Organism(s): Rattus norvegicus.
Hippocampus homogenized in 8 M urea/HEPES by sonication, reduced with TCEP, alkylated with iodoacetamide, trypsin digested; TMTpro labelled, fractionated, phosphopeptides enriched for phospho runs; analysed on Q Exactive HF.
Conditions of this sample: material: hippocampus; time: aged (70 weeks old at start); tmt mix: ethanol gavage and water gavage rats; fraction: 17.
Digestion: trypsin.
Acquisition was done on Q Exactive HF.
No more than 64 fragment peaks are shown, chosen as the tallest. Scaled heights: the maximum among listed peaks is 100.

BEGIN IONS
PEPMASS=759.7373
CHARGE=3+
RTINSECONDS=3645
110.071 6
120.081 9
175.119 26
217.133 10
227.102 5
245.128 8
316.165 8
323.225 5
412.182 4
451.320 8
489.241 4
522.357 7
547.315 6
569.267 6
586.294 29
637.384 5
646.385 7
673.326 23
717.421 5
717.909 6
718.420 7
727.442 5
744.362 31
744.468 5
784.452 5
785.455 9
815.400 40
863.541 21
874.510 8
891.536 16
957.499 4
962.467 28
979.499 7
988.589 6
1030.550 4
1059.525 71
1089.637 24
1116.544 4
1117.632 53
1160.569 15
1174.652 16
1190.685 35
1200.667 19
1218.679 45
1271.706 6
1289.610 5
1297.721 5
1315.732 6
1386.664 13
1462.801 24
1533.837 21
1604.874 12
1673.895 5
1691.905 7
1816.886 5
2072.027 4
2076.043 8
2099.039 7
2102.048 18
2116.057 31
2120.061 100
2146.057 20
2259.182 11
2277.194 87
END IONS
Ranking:
  (tmtpro)-RPVSFPETPFAASPAGADR [99%]
Modifications: a TMTpro tag on the N-terminus; Elemental formula: C96[13C]7H158N26[15N]2O30; Monoisotopic mass: 2276.1874 Da; Precursor error: +1.2 ppm; Explained intensity: 70%; Protein: Signal-induced proliferation-associated 1 like 3 (Sipa1l3, F1LYG2); Position in protein: 1126-1144; Observed mass: 2276.190 Da; Order taken from the database: P2-S4, A15-D18
What each peak is:
| m/z | ion |
|---|---|
| 175.119 | y1 +R |
| 489.241 | y5 |
| 586.294 | y6 +P |
| 673.326 | y7 +S |
| 744.362 | y8 +A |
| 815.400 | y9 +A |
| 962.467 | y10 +F |
| 1059.525 | y11 +P |
| 1160.569 | y12 +T |
| 1289.610 | y13 +E |
| 1386.664 | y14 +P |
| 1816.886 | y18 |
| 744.468 | b4 |
| 891.536 | b5 +F |
| 988.589 | b6 +P |
| 1117.632 | b7 +E |
| 1218.679 | b8 +T |
| 1315.732 | b9 +P |
| 1462.801 | b10 +F |
| 1533.837 | b11 +A |
| 1604.874 | b12 +A |
| 1691.905 | b13 +S |
| 569.267 | y6-17 |
| 727.442 | b4-17 |
| 874.510 | b5-17 |
| 1200.667 | b8-18 |
| 1297.721 | b9-18 |
| 1673.895 | b13-18 |
| 863.541 | a5 |
| 1089.637 | a7 |
| 1190.685 | a8 |
| 2277.194 | prec |
| 217.133 | int. FP-28 |
| 227.102 | int. PE |
| 245.128 | int. FP |
| 316.165 | int. PFA |
| 412.182 | int. PAGAD |
| 120.081 | immonium F |